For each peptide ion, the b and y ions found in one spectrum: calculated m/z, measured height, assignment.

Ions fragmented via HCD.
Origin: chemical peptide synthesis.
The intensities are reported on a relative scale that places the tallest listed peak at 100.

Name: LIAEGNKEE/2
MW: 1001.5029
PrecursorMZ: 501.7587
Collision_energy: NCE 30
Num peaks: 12
148.06 9 y1
227.18 40 b2
298.21 6 b3
388.67 2 y7++
405.20 9 y3
445.22 2 y8++
519.24 2 y4
576.26 24 y5
705.30 13 y6
776.34 100 y7
855.46 2 b8
889.43 8 y8

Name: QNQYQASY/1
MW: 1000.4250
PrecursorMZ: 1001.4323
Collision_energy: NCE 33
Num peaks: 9
182.08 8 y1
243.11 90 b2
269.11 12 y2
371.17 100 b3
468.21 8 y4
534.23 43 b4
631.27 4 y5
662.29 12 b5
820.36 6 b7

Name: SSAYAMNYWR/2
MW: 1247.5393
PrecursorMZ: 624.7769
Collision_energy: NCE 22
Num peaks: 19
175.07 16 b2
175.12 10 y1
246.11 32 b3
361.20 17 y2
409.17 18 b4
420.69 1 y6++
480.21 17 b5
502.23 18 y7++
524.26 14 y3
537.74 19 y8++
581.26 2 y9++
611.25 5 b6
638.30 38 y4
725.29 2 b7
769.35 72 y5
840.38 100 y6
888.36 3 b8
1003.45 51 y7
1074.48 21 y8

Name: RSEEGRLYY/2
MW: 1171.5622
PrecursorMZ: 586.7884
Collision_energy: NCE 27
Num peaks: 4
358.18 50 b6++
496.25 100 b8++
502.23 50 b4
671.35 50 y5

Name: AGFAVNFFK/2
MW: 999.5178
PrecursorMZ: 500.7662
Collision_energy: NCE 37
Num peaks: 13
129.07 27 b2
147.11 36 y1
276.13 76 b3
294.18 94 y2
347.17 9 b4
363.20 2 y6++
436.74 1 y7++
441.25 59 y3
555.29 68 y4
654.36 74 y5
725.40 100 y6
872.47 8 y7
929.49 11 y8

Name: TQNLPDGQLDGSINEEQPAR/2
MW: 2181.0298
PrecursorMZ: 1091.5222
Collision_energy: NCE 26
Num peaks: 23
175.12 9 y1
230.11 41 b2
343.21 46 y3
344.16 68 b3
457.24 73 b4
471.27 14 y4
600.31 11 y5
669.32 4 b6
729.35 10 y6
843.40 23 y7
854.40 22 b8
863.41 100 y16++
919.95 33 y17++
956.48 9 y8
967.48 27 b9
976.97 33 y18++
1043.51 14 y9
1082.51 63 b10
1100.53 38 y10
1215.56 77 y11
1328.64 30 y12
1513.72 12 y14
1725.80 44 y16

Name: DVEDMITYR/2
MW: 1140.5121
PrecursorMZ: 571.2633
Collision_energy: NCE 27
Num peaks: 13
175.12 7 y1
215.10 50 b2
338.18 9 y2
344.15 8 b3
439.23 40 y3
459.17 14 b4
464.22 2 y7++
552.31 32 y4
590.21 4 b5
683.35 27 y5
703.30 1 b6
798.38 53 y6
927.42 100 y7

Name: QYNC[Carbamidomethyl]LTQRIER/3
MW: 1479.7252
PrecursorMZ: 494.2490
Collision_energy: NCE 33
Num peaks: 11
175.12 20 y1
287.18 3 y4++
351.21 8 y5++
401.73 58 y6++
406.17 7 b3
417.25 5 y3
458.27 42 y7++
538.29 61 y8++
595.31 100 y9++
653.81 3 b10++
676.84 25 y10++